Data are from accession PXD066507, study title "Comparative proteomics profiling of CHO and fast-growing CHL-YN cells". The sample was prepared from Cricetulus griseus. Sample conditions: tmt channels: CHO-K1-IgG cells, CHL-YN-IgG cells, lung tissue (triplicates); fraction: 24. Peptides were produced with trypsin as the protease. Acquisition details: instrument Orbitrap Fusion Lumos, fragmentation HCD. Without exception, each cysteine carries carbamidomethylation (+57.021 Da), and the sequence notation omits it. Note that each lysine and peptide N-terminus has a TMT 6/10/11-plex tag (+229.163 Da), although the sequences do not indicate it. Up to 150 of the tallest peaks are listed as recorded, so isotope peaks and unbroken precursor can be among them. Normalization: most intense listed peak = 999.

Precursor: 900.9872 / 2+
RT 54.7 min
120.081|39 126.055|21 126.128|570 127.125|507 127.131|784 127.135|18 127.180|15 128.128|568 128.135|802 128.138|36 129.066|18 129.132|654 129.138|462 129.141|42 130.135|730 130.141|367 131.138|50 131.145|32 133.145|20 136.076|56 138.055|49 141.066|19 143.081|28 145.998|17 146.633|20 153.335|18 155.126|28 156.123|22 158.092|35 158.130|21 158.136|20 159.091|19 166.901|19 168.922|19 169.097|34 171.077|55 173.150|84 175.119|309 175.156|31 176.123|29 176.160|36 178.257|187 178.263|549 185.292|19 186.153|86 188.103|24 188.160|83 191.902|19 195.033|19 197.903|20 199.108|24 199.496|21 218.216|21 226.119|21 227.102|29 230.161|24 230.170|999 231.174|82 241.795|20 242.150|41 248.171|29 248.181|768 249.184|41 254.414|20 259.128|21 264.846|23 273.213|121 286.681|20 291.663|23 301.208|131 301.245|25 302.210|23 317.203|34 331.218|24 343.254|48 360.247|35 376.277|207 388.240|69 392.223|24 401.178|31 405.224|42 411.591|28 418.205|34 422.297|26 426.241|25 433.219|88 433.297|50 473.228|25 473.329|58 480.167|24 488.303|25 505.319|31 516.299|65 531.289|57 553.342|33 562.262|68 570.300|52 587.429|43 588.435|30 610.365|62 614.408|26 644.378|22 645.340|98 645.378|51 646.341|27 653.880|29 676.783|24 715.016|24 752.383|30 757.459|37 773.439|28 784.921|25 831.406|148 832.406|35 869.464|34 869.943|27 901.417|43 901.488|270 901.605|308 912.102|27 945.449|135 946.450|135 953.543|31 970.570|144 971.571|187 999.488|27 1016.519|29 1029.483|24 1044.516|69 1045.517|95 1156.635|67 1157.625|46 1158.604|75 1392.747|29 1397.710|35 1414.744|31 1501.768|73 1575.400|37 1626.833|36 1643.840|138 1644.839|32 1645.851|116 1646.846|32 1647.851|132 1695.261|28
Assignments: 175.119 y1 +R, 418.205 y3 +QD, 531.289 y4 +L, 644.378 y5 +I, 757.459 y6 +L, 970.570 y8 +NV, 1156.635 y10 +AD, 301.208 b1 +A, 388.240 b2 +S, 516.299 b3 +Q, 645.340 b4 +E, 831.406 b6 +AD, 945.449 b7 +N, 1044.516 b8 +V, 158.092 y1-NH3, 401.178 y3-NH3, 953.543 y8-NH3, 273.213 a1, 360.247 a2, 488.303 a3, 1016.519 a8, 230.170 cleaved tag, 126.128 reporter, 127.125 reporter, 127.131 reporter, 127.135 reporter, 128.128 reporter, 128.135 reporter, 128.138 reporter, 129.132 reporter, 129.138 reporter, 129.141 reporter, 130.135 reporter, 130.141 reporter, 131.138 reporter, 131.145 reporter, 176.123 y1 M+1, 231.174 cleaved tag M+1, 302.210 b1 M+1, 646.341 b4 M+1, 832.406 b6 M+1, 946.450 b7 M+1
Best candidate: ASQEADNVLILQDR, high, 99%
Modifications: only the fixed ones
Formula: C73[13C]4H130N21[15N]O27
Error: +1.0 ppm
Share of listed intensity explained: 59%
Backbone bonds with an ion: 11 of 13
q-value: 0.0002
Order taken from the database: A5-D6, Q12-D13